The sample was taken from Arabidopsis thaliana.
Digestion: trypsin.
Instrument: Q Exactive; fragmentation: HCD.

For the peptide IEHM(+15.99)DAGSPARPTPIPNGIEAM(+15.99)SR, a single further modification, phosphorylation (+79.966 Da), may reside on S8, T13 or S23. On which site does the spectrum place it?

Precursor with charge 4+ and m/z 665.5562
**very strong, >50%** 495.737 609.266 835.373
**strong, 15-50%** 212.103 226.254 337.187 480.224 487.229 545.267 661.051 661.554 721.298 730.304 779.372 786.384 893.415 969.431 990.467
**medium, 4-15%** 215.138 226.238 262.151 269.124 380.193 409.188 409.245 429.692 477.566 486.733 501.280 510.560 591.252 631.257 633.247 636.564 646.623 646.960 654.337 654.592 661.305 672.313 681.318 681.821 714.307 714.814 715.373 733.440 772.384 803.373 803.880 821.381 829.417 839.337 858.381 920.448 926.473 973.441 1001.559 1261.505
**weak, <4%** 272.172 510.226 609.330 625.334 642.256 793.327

The site is S8: IEHM(+15.99)DAGS(+79.97)PARPTPIPNGIEAM(+15.99)SR. On the basis of b11++ at 631.257 and b11 at 1261.505, the site that fits is S8, not T13. Ion(s) y9++ at 495.737, y5 at 609.266 and b15++ at 835.373: match for S8, no match for S23.

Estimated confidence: 0.98
Fragment matches: 262.15 (y2), 409.19 (y3), 480.22 (y4), 609.27 (y5), 779.37 (y7), 893.42 (y8), 990.47 (y9), 495.74 (y9++), 380.19 (b3), 642.26 (b5), 1261.51 (b11), 631.26 (b11++), 730.30 (b13++), 835.37 (b15++), 969.43 (b18++), 646.62 (b18+++), 545.27 (y5-CH4SO), 591.25 (y5-H2O), 715.37 (y7-CH4SO), 829.42 (y8-CH4SO), 926.47 (y9-CH4SO), 973.44 (y9-NH3), 486.73 (y9-H2O++), 487.23 (y9-NH3++), 839.34 (b8-H3PO4), 681.32 (b13-H3PO4++), 721.30 (b13-H2O++), 786.38 (b15-H3PO4++), 920.45 (b18-H3PO4++), 215.14 (a2), 661.05 (precursor-H2O++++), 661.31 (precursor-NH3++++), 212.10 (int(PN)), 269.12 (int(PNG)), 409.25 (int(PTPI)), 646.96 (b18+++ M+1), 661.55 (precursor-NH3++++ M+1), 681.82 (b13-H3PO4++ M+1)